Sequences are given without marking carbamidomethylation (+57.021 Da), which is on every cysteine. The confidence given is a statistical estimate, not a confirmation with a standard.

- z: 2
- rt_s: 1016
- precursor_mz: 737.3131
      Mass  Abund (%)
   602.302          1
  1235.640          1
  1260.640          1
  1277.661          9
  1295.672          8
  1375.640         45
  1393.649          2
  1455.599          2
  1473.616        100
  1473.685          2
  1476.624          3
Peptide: S[+79.9663]RS[+79.9663]PQRPGWSR
P(correct): 55%
Observed mass: 1472.612 Da
Ions assigned: 602.302 is y5; 1473.616 is p

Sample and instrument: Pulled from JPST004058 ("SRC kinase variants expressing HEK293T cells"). The specimen is from Homo sapiens. Protein digestion was performed with trypsin.